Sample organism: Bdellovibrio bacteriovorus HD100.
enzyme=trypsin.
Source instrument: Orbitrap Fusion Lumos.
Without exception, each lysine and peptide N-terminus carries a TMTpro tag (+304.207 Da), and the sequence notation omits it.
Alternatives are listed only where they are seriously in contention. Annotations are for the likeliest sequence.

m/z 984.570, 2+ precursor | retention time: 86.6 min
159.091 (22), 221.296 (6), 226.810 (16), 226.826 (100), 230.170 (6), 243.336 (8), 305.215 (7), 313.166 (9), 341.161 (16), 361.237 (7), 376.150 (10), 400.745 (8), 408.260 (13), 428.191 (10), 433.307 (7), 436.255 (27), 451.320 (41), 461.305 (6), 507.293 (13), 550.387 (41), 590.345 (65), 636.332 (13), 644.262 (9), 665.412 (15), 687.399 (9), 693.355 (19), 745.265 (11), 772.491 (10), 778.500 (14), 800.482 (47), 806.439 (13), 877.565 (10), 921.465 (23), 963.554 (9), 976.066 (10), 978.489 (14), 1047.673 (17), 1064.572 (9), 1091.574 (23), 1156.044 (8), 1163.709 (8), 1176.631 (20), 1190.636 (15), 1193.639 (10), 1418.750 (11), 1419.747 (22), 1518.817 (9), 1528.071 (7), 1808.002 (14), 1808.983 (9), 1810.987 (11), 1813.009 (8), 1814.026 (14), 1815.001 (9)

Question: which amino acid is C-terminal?
Lysine (K)

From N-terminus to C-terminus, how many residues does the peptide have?
Residues: 13.

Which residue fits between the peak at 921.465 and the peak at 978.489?
The match is glycine (G): gap 57.024, residue mass 57.021.

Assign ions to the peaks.
305.215 tag ion, 408.260 a(1), 433.307 y(1)-H2O, 436.255 b(1), 451.320 y(1), 507.293 b(2), 550.387 y(2), 636.332 b(3), 665.412 y(3), 693.355 b(4), 778.500 y(4), 806.439 b(5), 877.565 y(5), 921.465 b(6), 976.066 parent-NH3++, 978.489 b(7), 1047.673 y(7), 1091.574 b(8), 1190.636 b(9), 1418.750 b(11)

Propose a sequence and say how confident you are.
MAEGIDGLVLDVK
Probability: 99%

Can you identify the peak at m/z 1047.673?
m/z 1047.673, ion y(7), the last 7 residues (GLVLDVK), charge 1+.

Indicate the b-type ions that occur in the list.
b1, b2, b3, b4, b5, b6, b7, b8, b9 and b11.

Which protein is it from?
thymidine phosphorylase (pdp, Q6MGR7), residues 191 to 203.

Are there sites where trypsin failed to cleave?
There are none.